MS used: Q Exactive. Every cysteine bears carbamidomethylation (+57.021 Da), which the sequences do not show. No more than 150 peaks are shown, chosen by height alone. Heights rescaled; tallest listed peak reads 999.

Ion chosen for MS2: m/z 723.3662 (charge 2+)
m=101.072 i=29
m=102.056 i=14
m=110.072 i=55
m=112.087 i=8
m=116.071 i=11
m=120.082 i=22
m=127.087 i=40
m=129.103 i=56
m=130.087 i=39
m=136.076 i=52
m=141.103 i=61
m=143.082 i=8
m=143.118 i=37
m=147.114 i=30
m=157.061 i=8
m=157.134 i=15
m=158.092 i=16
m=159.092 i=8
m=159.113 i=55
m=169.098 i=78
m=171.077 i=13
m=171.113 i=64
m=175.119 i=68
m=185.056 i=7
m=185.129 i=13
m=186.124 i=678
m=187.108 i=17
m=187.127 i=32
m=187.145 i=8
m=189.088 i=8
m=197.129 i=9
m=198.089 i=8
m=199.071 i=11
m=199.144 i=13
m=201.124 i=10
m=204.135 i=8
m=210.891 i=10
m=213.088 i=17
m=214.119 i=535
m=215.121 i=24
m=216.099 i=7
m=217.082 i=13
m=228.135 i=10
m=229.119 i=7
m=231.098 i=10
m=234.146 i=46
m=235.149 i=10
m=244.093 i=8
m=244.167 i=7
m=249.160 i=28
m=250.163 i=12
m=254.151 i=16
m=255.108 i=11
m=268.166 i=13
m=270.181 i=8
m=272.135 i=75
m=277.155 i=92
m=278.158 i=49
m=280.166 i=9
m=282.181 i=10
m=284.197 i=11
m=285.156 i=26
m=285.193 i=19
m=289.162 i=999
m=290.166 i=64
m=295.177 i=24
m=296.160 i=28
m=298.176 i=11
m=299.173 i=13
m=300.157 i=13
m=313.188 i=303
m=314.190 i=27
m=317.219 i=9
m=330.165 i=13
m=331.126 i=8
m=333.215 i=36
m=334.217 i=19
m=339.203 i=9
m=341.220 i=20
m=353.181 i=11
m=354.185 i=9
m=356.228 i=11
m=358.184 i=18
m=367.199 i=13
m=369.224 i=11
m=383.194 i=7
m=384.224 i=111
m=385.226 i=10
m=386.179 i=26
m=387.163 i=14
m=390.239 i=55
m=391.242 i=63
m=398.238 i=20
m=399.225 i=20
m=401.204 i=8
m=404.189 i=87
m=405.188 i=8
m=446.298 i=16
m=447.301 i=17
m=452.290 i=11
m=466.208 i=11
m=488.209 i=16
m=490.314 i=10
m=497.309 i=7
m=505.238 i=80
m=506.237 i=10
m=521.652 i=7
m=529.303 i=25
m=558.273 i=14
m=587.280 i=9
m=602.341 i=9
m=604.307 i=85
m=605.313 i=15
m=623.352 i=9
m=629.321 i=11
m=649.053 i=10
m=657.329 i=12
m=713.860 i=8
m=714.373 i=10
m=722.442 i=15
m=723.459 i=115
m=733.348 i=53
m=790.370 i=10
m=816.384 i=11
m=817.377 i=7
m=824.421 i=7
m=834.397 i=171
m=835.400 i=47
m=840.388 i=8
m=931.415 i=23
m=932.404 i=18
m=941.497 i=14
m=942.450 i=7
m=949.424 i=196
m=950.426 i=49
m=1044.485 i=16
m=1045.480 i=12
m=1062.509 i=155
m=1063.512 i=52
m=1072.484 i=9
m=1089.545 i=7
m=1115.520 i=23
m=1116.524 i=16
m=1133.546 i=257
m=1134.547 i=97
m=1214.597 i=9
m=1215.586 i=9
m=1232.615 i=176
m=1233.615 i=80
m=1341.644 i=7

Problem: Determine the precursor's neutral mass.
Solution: 1444.718 Da, the result of (m/z minus 1.00728) times 2.

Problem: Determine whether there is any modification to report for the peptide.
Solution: Yes, record deamidation on N11.

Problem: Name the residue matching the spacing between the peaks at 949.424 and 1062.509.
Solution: Difference 113.085, in line with leucine or isoleucine (L/I) (residue mass 113.084).

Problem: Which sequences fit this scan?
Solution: NVVALDTEVTN(deam)NR, probability 98%

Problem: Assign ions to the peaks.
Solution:
ion	m/z
y1	175.119
y2	289.162
y3	404.189
y4	505.238
y5	604.307
y6	733.348
y7	834.397
y8	949.424
y9	1062.509
y10	1133.546
y11	1232.615
b2	214.119
b3	313.188
b4	384.224
b5	497.309
b9	941.497
y1-NH3	158.092
y2-NH3	272.135
y3-H2O	386.179
y3-NH3	387.163
y4-NH3	488.209
y5-NH3	587.280
y7-H2O	816.384
y7-NH3	817.377
y8-H2O	931.415
y8-NH3	932.404
y8-H2O²⁺	466.208
y10-H2O²⁺	558.273
y11-H2O	1214.597
y11-NH3	1215.586
b3-H2O	295.177
b3-NH3	296.160
b4-NH3	367.199
b8-H2O	824.421
a2	186.124
a3	285.193
a4	356.228
internal-VA-CO	143.118
internal-AL-CO	157.134
internal-VA	171.113
internal-AL	185.129
internal-DT-CO	189.088
internal-DT-H2O	199.071
internal-VV	199.144
internal-VT	201.124
internal-TE-H2O	213.088
internal-DT	217.082
internal-LD	229.119
internal-TE	231.098
internal-VVA	270.181
internal-VAL	284.197
internal-ALD	300.157
internal-LDT	330.165
internal-TN(deam)N	331.126
internal-VALD	399.225
internal-ALDT	401.204
Imm-E	102.056
Imm-R-NH3	112.087
a2 M+1	187.127
b2 M+1	215.121
y2 M+1	290.166
b3 M+1	314.190
b4 M+1	385.226
y3 M+1	405.188
y4 M+1	506.237
y5 M+1	605.313
y7 M+1	835.400
y8 M+1	950.426
y9 M+1	1063.512
y10 M+1	1134.547
y11 M+1	1233.615

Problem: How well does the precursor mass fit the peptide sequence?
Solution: Error in ppm: +1.4 (calculated m/z 723.3652).

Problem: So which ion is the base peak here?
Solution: The ion y2 gives the peak at m/z 289.162; it corresponds to the last 2 residues (NR), charge 1+.

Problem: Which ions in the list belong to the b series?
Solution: b2, b3, b4, b5 and b9.

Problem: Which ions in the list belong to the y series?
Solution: y1, y2, y3, y4, y5, y6, y7, y8, y9, y10 and y11.